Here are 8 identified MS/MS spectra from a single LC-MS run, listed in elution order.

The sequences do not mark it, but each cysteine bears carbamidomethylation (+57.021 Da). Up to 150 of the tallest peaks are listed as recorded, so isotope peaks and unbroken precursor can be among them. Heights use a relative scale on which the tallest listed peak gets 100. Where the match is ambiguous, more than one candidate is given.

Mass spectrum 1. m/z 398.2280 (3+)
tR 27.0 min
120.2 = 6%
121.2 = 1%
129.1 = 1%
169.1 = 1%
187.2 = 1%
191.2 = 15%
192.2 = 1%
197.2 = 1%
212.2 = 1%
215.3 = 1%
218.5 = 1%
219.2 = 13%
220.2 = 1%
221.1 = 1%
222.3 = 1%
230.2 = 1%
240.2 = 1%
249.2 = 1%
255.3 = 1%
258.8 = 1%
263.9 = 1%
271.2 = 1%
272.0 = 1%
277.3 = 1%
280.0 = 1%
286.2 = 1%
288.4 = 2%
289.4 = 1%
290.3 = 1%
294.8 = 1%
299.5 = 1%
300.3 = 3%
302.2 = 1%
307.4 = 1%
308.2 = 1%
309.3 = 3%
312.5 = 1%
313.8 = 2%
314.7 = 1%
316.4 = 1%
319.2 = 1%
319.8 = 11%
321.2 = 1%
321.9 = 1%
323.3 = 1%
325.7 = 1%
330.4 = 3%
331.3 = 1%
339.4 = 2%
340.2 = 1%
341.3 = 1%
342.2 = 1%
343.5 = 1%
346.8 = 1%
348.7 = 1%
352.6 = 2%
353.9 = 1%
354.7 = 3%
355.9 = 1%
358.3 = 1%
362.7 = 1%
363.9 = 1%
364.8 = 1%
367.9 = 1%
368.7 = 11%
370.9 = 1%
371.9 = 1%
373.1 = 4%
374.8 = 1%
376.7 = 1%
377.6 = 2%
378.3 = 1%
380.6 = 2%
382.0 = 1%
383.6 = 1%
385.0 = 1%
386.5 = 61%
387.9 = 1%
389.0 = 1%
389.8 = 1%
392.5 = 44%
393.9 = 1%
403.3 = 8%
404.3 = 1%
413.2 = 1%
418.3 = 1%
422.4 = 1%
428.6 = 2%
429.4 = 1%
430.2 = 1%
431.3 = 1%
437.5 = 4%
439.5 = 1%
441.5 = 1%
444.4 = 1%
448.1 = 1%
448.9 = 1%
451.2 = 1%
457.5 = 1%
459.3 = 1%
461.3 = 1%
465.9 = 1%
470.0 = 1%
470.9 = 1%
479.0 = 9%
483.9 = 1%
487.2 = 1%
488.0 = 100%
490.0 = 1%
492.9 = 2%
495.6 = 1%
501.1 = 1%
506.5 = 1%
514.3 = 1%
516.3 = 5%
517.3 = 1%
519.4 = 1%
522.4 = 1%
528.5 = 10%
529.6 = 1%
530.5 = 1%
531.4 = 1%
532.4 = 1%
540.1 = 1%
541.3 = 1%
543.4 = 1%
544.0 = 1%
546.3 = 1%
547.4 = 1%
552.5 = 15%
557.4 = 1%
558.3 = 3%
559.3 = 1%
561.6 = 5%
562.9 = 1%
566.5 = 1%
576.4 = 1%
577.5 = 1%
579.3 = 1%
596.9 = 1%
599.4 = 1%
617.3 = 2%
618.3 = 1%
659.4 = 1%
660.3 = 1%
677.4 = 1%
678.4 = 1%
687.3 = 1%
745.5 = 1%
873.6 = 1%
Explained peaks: {"403.3": "y3 +DRL", "516.3": "y4 +I", "309.3": "y5++ +T", "373.1": "y6++ +K", "437.5": "y7++ +Q", "488.0": "y8++ +T", "561.6": "y9++ +F", "219.2": "b2 +AF", "354.7": "b9+++", "300.3": "y5-H2O++", "479.0": "y8-H2O++", "319.8": "y8-H2O+++", "552.5": "y9-H2O++", "368.7": "y9-H2O+++", "558.3": "b5-H2O", "330.4": "b6-H2O++", "191.2": "a2", "392.5": "precursor-H2O+++", "120.2": "F immonium", "404.3": "y3 isotope", "517.3": "y4 isotope", "559.3": "b5-H2O isotope"}
Proposed peptides:
1. AFTQKTIDRL (0.99)
Calculated mass: 1191.6612 Da
Bond coverage: 8 of 9

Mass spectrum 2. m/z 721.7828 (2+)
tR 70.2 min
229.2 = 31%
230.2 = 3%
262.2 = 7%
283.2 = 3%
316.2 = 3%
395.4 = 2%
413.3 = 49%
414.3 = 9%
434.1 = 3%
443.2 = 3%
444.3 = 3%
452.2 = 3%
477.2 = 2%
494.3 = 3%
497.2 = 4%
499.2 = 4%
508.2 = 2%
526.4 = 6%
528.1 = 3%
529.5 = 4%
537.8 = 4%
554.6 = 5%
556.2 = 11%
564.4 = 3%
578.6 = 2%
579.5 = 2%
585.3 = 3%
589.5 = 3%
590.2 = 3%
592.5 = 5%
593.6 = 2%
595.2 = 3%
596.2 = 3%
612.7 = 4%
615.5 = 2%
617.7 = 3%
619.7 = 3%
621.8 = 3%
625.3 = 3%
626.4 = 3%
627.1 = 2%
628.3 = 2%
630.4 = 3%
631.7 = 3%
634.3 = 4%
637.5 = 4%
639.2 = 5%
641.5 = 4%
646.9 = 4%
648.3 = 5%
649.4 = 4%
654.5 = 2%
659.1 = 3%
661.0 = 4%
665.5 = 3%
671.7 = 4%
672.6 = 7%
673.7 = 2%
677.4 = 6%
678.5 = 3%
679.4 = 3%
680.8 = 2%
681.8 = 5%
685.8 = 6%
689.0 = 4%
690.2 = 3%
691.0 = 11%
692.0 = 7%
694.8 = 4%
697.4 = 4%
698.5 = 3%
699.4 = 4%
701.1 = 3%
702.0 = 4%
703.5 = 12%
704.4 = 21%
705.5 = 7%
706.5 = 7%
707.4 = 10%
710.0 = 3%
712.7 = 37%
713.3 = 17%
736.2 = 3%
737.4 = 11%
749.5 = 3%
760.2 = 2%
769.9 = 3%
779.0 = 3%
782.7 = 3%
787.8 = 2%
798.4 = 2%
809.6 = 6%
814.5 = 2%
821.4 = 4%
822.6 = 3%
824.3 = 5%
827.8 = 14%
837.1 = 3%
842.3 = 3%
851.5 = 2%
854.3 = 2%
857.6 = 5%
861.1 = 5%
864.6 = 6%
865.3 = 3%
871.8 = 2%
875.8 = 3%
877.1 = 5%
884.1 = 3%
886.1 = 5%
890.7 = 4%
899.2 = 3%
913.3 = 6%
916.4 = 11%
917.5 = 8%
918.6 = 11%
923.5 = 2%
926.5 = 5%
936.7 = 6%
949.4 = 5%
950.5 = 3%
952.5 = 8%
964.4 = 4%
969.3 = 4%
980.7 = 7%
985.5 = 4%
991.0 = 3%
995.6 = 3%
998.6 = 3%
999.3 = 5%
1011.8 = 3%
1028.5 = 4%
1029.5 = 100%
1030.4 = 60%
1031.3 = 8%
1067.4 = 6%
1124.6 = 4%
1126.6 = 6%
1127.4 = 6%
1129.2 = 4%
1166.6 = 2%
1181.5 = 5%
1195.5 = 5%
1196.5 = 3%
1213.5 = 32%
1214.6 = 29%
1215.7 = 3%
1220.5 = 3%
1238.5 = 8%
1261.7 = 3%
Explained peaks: {"262.2": "y2 +GW", "707.4": "y7", "854.3": "y8 +M[Oxidation]", "851.5": "b7", "952.5": "b8 +T", "1067.4": "b9 +D", "1124.6": "b10 +G", "1181.5": "b11 +G", "1238.5": "b12 +G", "1220.5": "b12-H2O", "712.7": "precursor-H2O++"}
Proposed peptides:
1. TVLCDM[Oxidation]DTDGGGW (0.90)
Calculated mass: 1441.5490 Da
Bond coverage: 8 of 12

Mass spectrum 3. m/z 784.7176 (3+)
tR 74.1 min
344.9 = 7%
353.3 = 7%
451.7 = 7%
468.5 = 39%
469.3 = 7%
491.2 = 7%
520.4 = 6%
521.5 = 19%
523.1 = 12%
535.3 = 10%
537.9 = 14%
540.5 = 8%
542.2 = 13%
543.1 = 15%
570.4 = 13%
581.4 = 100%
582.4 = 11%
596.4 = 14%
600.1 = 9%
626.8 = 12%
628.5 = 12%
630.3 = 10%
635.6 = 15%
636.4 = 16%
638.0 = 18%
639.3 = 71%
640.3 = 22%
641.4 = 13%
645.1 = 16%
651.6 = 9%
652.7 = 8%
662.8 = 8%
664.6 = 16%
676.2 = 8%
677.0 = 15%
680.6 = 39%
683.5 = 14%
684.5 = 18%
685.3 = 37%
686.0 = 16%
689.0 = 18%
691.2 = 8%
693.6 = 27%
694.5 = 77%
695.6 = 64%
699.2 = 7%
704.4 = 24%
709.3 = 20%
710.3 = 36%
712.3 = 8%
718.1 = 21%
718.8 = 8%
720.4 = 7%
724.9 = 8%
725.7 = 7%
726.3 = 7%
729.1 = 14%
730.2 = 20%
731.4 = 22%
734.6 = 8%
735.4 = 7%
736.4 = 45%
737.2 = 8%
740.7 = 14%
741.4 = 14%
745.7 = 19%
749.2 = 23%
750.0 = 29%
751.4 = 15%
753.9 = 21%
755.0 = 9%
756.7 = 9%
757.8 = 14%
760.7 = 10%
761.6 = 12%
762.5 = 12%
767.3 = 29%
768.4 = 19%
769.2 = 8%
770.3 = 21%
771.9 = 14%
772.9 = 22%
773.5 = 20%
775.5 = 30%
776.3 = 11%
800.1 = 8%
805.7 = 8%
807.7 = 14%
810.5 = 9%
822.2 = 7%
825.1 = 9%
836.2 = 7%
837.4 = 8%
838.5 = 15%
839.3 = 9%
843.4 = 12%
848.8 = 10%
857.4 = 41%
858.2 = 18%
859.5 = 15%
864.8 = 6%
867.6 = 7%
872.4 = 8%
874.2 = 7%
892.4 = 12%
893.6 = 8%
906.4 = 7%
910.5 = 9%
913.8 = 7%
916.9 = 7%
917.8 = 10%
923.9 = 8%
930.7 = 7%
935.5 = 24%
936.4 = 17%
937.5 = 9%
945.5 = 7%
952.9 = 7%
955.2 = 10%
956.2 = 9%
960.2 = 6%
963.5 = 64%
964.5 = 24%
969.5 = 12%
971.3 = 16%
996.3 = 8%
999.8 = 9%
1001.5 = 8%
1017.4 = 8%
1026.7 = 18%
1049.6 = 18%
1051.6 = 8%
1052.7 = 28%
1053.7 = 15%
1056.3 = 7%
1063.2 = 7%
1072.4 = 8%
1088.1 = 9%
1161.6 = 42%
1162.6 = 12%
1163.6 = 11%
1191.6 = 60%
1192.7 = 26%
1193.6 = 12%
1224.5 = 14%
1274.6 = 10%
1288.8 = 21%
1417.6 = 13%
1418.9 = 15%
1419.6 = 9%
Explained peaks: {"542.2": "y4", "639.3": "y5 +P", "710.3": "y6 +A", "838.5": "y7 +Q", "935.5": "y8 +P", "468.5": "y8++", "1161.6": "y10 +PE", "581.4": "y10++", "825.1": "y15++", "680.6": "y18+++ +KYV", "704.4": "b6", "892.4": "b8 +TS", "963.5": "b9 +A", "1191.6": "b11 +PM", "596.4": "b11++", "645.1": "b12++ +P", "1417.6": "b13 +E", "709.3": "b13++", "757.8": "b14++ +P", "857.4": "b16++ +QA", "945.5": "b9-H2O", "640.3": "y5 isotope", "839.3": "y7 isotope", "893.6": "b8 isotope", "936.4": "y8 isotope", "964.5": "b9 isotope", "1162.6": "y10 isotope", "1192.7": "b11 isotope"}
Proposed peptides:
1. SPEKYVTSAPMPEPQAPGRYF (0.99)
Calculated mass: 2351.1256 Da
Bond coverage: 11 of 20

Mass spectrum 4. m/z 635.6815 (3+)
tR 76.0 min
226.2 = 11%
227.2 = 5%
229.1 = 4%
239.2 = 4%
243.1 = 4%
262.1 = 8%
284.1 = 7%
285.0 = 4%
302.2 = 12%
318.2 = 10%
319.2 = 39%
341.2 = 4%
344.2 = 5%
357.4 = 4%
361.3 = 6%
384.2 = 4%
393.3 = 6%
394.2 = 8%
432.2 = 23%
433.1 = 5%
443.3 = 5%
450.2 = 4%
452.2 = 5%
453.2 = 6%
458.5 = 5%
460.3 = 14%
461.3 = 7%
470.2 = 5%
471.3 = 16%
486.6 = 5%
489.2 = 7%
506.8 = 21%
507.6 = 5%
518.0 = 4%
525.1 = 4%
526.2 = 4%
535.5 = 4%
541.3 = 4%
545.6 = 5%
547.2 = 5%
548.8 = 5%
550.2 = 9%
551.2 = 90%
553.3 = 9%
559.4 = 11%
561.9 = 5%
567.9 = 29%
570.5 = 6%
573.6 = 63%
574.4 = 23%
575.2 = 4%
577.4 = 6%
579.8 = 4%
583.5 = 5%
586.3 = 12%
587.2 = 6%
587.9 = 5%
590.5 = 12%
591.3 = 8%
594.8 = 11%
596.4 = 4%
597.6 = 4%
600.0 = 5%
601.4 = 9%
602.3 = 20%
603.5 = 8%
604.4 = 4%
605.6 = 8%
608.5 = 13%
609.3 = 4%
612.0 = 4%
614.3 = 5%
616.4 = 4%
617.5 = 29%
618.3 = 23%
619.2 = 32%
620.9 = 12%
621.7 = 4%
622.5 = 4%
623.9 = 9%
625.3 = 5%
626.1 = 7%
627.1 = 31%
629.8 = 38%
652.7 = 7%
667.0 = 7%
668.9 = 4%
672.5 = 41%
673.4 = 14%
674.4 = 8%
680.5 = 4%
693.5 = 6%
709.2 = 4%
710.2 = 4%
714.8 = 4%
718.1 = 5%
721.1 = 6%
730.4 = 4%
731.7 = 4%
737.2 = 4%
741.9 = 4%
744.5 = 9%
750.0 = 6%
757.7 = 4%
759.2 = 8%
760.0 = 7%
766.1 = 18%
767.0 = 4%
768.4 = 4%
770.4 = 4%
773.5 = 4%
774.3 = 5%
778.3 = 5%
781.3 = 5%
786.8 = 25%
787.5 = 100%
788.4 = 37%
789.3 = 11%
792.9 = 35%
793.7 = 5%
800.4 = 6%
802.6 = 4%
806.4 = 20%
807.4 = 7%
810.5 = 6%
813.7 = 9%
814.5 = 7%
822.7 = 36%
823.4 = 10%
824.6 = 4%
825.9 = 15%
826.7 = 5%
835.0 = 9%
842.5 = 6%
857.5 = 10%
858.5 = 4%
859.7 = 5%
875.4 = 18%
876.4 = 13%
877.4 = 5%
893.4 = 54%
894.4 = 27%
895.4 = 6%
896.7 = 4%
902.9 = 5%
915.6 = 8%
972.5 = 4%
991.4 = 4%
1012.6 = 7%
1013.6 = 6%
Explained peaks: {"460.3": "y3 +VRW", "573.6": "y4 +L", "672.5": "y5 +V", "787.5": "y6 +D", "394.2": "y6++", "915.6": "y7 +K", "1012.6": "y8 +P", "506.8": "y8++", "623.9": "y10++ +FS", "766.1": "y13++ +ARG", "822.7": "y14++ +L", "262.1": "b2 +TC", "602.3": "b5 +LAR", "806.4": "b7 +GF", "893.4": "b8 +S", "617.5": "b11++ +PKD", "813.7": "y14-H2O++", "875.4": "b8-H2O", "608.5": "b11-H2O++", "629.8": "precursor-H2O+++", "603.5": "b5 isotope", "673.4": "y5 isotope", "788.4": "y6 isotope", "807.4": "b7 isotope", "876.4": "b8-H2O isotope", "894.4": "b8 isotope", "1013.6": "y8 isotope"}
Proposed peptides:
1. TCLARGFSPKDVLVRW (0.90)
Calculated mass: 1904.0091 Da
Bond coverage: 11 of 15

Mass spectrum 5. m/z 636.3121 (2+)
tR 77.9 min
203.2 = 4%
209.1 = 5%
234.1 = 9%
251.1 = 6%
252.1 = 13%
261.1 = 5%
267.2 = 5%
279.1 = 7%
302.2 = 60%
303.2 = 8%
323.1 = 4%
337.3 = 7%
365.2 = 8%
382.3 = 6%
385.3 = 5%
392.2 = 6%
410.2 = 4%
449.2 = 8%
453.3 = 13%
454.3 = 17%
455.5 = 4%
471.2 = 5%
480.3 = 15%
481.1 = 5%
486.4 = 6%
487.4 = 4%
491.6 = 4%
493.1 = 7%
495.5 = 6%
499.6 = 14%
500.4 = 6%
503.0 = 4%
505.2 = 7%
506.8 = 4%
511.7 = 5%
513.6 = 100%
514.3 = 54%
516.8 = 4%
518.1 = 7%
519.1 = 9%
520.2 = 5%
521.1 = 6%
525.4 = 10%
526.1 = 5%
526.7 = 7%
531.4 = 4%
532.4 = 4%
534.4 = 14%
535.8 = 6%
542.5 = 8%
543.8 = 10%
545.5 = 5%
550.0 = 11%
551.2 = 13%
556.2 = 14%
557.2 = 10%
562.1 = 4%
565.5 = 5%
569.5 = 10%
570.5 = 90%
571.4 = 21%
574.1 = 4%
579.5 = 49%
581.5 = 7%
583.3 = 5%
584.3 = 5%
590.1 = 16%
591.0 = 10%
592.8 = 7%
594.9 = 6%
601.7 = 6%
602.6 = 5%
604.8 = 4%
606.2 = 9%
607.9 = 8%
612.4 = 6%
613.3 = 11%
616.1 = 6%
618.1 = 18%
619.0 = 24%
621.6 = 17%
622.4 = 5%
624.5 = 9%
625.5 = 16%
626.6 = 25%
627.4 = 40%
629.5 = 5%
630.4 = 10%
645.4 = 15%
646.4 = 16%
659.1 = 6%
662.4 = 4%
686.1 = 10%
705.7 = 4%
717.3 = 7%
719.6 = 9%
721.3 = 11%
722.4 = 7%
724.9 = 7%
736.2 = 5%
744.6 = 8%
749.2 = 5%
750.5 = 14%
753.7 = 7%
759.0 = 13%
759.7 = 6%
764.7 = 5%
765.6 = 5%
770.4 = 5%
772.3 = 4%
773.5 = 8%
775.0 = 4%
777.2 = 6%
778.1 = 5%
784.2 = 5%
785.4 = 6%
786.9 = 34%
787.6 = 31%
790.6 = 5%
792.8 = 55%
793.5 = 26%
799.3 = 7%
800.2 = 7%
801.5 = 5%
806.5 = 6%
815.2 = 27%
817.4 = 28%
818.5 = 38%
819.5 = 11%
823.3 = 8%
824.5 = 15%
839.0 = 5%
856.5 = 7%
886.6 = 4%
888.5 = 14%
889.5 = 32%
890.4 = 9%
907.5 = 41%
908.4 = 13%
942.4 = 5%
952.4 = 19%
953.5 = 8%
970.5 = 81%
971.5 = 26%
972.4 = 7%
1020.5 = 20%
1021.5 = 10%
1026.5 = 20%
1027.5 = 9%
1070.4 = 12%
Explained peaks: {"302.2": "y2 +PW", "449.2": "y3 +F", "721.3": "y6 +KGS", "907.5": "y8 +DA", "454.3": "y8++", "1020.5": "y9 +L", "579.5": "y10++ +H", "252.1": "b3 +GGH", "365.2": "b4 +L", "480.3": "b5 +D", "823.3": "b9", "970.5": "b10 +F", "234.1": "b3-H2O", "662.4": "b7-NH3", "952.4": "b10-H2O", "337.3": "a4", "627.4": "precursor-H2O++", "481.1": "b5 isotope", "908.4": "y8 isotope", "971.5": "b10 isotope", "1021.5": "y9 isotope"}
Proposed peptides:
1. GGHLDAKGSFPW (0.99)
Calculated mass: 1270.6095 Da
Bond coverage: 7 of 11

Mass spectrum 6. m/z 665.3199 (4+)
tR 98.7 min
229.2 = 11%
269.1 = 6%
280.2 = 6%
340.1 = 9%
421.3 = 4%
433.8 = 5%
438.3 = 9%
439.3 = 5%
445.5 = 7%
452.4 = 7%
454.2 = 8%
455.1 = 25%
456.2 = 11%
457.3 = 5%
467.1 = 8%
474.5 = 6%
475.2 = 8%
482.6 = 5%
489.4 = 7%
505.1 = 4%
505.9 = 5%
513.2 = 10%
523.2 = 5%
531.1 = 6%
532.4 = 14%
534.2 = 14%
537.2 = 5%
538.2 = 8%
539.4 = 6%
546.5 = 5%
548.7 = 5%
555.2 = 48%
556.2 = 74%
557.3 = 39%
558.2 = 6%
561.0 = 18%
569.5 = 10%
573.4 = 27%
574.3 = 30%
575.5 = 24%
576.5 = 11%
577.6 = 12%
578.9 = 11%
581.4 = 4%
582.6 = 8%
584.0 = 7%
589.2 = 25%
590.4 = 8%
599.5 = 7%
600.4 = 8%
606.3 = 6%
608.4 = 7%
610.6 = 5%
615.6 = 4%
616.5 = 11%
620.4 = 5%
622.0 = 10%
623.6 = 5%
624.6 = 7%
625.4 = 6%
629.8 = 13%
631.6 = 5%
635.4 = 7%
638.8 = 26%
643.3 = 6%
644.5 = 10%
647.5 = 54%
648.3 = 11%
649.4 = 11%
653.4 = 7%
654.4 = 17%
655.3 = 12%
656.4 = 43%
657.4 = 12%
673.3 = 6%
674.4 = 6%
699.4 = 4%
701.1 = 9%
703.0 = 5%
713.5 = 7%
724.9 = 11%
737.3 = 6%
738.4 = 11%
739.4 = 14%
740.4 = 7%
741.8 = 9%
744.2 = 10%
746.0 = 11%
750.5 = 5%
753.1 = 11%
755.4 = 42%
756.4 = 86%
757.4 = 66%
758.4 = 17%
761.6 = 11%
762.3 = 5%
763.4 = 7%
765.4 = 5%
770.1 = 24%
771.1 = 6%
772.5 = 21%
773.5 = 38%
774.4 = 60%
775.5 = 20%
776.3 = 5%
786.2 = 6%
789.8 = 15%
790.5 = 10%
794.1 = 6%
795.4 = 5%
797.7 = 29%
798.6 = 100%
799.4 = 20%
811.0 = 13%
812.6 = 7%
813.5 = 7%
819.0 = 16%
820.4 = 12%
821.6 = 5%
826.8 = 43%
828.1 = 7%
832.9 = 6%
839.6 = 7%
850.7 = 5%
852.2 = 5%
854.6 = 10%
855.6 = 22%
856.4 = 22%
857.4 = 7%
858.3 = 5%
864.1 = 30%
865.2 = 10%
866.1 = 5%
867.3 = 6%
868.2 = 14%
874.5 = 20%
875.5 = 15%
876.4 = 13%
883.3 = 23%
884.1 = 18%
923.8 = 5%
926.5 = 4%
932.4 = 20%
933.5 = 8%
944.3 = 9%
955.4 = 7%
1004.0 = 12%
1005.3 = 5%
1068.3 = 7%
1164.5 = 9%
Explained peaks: {"269.1": "y2 +SY", "340.1": "y3 +A", "770.1": "y14++", "798.6": "y15++ +G", "864.1": "y16++ +M", "944.3": "y17++ +C", "673.3": "b6", "772.5": "b7 +V", "932.4": "b8 +C", "532.4": "b9++ +M", "561.0": "b10++ +G", "589.2": "b11++ +G", "811.0": "b15++", "1004.0": "b18++ +ILC", "826.8": "b23+++", "656.4": "b6-NH3", "755.4": "b7-NH3", "657.4": "b6-NH3 isotope", "933.5": "b8 isotope"}
Proposed peptides:
1. KGCVLDVCMGGGDRDILCKALASY (0.99)
Calculated mass: 2657.2434 Da
Bond coverage: 11 of 23

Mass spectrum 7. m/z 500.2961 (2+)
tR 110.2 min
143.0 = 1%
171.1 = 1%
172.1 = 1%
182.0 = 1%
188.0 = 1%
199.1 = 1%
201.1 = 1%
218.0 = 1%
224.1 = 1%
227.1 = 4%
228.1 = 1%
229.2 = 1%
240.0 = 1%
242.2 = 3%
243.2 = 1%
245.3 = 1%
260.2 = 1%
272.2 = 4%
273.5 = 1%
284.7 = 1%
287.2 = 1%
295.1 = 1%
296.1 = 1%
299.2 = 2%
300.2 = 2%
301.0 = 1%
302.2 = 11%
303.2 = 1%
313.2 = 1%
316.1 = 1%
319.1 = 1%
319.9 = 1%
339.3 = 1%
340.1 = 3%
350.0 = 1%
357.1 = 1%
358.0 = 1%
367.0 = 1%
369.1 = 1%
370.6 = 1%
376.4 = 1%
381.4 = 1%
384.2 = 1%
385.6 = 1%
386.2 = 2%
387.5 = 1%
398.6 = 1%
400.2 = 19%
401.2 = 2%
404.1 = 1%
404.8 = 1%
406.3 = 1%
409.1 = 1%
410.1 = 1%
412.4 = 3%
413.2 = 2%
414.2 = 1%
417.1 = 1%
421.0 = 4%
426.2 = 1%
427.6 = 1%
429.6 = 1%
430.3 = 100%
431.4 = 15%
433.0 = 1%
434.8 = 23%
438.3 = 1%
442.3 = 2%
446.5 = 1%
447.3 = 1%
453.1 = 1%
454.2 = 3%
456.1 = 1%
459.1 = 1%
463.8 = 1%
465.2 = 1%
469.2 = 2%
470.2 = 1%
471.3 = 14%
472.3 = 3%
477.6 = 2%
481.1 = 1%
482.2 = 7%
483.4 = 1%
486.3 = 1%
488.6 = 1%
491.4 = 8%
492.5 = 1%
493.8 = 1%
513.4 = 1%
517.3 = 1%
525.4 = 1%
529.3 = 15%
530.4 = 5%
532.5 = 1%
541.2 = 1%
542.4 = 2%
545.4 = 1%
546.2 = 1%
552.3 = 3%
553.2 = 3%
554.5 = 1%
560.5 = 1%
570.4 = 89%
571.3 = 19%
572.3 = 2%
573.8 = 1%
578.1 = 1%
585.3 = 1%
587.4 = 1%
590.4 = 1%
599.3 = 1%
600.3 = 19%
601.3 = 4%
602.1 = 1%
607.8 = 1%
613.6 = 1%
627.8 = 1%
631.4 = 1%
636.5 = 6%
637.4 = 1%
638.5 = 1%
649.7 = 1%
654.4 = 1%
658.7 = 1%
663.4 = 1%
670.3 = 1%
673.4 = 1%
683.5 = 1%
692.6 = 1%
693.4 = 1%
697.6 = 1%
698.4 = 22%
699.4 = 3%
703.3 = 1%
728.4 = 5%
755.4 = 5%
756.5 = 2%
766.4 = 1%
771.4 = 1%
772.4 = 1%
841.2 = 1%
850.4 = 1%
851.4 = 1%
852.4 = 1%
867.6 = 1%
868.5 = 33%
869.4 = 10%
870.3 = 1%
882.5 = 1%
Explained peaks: {"302.2": "y3 +GLL", "430.3": "y4 +Q", "529.3": "y5 +V", "600.3": "y6 +A", "728.4": "y7 +Q", "272.2": "b3 +SAL", "400.2": "b4 +Q", "471.3": "b5 +A", "570.4": "b6 +V", "698.4": "b7 +Q", "755.4": "b8 +G", "868.5": "b9 +L", "227.1": "y2-H2O", "454.2": "b5-NH3", "552.3": "b6-H2O", "553.2": "b6-NH3", "491.4": "precursor-H2O++", "401.2": "b4 isotope", "431.4": "y4 isotope", "472.3": "b5 isotope", "530.4": "y5 isotope", "571.3": "b6 isotope", "601.3": "y6 isotope", "699.4": "b7 isotope", "756.5": "b8 isotope", "869.4": "b9 isotope"}
Proposed peptides:
1. SALQAVQGLL (0.99)
Calculated mass: 998.5760 Da
Bond coverage: 7 of 9

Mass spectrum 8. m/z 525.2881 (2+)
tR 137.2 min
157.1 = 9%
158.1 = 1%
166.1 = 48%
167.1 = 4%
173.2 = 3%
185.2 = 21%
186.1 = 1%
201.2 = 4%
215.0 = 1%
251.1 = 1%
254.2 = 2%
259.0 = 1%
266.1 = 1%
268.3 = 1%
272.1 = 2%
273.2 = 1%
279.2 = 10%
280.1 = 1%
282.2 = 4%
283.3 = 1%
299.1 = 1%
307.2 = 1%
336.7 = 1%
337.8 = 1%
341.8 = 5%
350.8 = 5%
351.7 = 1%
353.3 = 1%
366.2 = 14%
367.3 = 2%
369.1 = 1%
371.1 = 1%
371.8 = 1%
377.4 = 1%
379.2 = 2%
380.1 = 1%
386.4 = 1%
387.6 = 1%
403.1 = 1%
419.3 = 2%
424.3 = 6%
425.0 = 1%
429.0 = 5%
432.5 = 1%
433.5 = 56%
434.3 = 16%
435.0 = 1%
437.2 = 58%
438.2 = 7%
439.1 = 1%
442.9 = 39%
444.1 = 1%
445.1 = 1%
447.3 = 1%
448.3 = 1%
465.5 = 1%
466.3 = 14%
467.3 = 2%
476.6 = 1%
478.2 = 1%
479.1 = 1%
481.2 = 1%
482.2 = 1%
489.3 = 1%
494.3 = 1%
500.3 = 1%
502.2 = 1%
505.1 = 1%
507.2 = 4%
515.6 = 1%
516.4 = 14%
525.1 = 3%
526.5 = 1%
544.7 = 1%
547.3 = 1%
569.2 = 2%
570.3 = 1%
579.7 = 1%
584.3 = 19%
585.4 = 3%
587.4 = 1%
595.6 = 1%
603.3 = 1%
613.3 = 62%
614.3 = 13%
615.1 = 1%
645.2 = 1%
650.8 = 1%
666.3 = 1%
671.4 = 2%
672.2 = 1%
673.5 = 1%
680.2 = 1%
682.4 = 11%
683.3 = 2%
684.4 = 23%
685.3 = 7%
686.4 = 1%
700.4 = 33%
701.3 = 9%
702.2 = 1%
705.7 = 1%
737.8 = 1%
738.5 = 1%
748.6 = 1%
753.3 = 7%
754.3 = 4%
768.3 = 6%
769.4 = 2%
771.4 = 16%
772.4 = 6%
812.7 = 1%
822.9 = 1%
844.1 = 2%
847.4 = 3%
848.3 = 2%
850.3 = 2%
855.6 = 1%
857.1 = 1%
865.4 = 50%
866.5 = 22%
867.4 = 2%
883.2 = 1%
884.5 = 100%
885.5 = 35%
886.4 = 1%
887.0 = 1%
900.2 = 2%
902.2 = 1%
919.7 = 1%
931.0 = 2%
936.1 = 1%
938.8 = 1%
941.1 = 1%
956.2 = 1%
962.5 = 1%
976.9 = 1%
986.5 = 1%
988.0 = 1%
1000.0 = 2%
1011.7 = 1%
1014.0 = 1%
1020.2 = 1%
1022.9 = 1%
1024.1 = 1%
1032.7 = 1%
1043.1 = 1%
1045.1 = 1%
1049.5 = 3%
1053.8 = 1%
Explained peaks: {"166.1": "y1 +F", "279.2": "y2 +I", "366.2": "y3 +S", "437.2": "y4 +A", "584.3": "y5 +F", "768.3": "y7 +PS", "865.4": "y8 +P", "185.2": "b2 +AI", "282.2": "b3 +P", "466.3": "b5 +PS", "613.3": "b6 +F", "684.4": "b7 +A", "771.4": "b8 +S", "884.5": "b9 +I", "419.3": "y4-H2O", "847.4": "y8-H2O", "753.3": "b8-H2O", "157.1": "a2", "254.2": "a3", "516.4": "precursor-H2O++", "367.3": "y3 isotope", "438.2": "y4 isotope", "467.3": "b5 isotope", "614.3": "b6 isotope", "685.3": "b7 isotope", "754.3": "b8-H2O isotope", "769.4": "y7 isotope", "772.4": "b8 isotope", "848.3": "y8-H2O isotope", "885.5": "b9 isotope"}
Proposed peptides:
1. AIPPSFASIF (0.99)
Calculated mass: 1048.5593 Da
Bond coverage: 7 of 9

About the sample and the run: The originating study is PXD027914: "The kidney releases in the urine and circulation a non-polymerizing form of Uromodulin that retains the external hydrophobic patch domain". In terms of species, the sample is from Homo sapiens. Enzymatic digestion was performed using chymotrypsin. The fragments were produced by CID. Low-resolution MS/MS; allow 0.5 m/z on fragment masses.